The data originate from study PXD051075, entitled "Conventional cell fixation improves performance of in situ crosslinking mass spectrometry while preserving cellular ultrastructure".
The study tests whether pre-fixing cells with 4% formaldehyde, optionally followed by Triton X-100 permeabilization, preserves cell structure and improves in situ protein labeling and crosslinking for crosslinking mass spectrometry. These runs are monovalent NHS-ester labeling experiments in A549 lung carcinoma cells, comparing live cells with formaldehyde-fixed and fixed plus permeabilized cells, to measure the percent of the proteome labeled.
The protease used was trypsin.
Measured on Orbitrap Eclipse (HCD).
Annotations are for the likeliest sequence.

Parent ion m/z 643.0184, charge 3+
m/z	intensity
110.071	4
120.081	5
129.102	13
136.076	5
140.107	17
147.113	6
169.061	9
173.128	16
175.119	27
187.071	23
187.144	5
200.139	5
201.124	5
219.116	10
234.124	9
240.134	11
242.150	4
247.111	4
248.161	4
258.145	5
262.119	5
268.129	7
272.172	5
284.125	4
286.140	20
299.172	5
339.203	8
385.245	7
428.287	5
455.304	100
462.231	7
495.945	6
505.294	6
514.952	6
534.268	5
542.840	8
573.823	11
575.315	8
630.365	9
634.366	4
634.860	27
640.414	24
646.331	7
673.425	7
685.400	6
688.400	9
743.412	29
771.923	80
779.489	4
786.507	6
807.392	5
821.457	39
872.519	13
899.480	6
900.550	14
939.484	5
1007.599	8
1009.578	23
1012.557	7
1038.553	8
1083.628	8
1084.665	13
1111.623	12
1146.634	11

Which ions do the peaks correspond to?
H immonium 110.071 | b2-H2O 169.061 | int(LS-CO) 173.128 | y1 175.119 | b2 187.071 | int(LS) 201.124 | a3 258.145 | b3-H2O 268.129 | int(GPE) 284.125 | b3 286.140 | int(LLSA) 385.245 | y4 462.231 | y8 2+ 505.294 | y9 2+ 573.823 | y5 575.315 | y10 2+ 630.365 | y6 688.400 | y12 2+ 743.412 | y13 2+ 771.923 | y14 2+ 821.457 | y7 872.519 | y8 1009.578 | y9 1146.634

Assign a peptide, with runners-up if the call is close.
EGVVGPELHHK[Propionyl]LLSAER
Est. probability: 90%

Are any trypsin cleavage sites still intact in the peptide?
Zero.